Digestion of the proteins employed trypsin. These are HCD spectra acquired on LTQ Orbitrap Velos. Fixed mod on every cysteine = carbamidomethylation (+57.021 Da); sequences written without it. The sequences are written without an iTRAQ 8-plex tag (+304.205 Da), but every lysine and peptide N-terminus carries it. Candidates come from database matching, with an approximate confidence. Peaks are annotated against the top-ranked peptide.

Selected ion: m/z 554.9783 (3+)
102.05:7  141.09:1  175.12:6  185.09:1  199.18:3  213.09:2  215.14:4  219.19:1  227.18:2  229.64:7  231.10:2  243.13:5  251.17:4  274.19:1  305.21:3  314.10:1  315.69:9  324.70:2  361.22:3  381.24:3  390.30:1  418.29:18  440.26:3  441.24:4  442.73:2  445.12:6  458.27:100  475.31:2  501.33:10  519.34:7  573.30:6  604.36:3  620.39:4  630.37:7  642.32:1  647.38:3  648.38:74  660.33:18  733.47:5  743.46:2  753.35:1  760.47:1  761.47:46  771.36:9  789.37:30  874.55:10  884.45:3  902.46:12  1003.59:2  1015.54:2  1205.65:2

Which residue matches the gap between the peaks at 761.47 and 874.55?
That is a gap of 113.08, so it matches leucine or isoleucine (L/I) (residue mass 113.08).

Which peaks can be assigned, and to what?
y_1 +R (175.12); y_2 +V (274.19); y_3 +S (361.22); y_4 +P (458.27); y_4++ (229.64); y_5 +D (573.30); y_6 +S (660.33); y_7 +E (789.37); y_8 +L (902.46); y_9 +L (1015.54); b_1 +L (418.29); b_2 +T (519.34); b_3 +E (648.38); b_4 +L (761.47); b_5 +L (874.55); b_6 +E (1003.59); b_8 +SD (1205.65); y_4-H2O (440.26); y_4-NH3 (441.24); y_6-H2O (642.32); y_7-H2O (771.36); y_8-H2O (884.45); y_8-H2O++ (442.73); b_2-H2O (501.33); b_3-H2O (630.37); b_4-H2O (743.46); a_1 (390.30); a_3 (620.39); a_4 (733.47); int(PS) (185.09); int(LL-CO) (199.18); int(DP) (213.09); int(EL-CO) (215.14); int(LL) (227.18); int(TE) (231.10); int(EL) (243.13); imm. E (102.05); whole tag (305.21)

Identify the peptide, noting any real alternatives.
LTELLESDPSVR (confidence 99%)

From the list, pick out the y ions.
y1, y2, y3, y4, y5, y6, y7, y8 and y9.

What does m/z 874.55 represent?
m/z 874.55 is due to b_5, that is, the first 5 residues (LTELL), charge 1+.

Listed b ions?
b1, b2, b3, b4, b5, b6 and b8.

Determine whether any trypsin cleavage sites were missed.
Zero missed sites.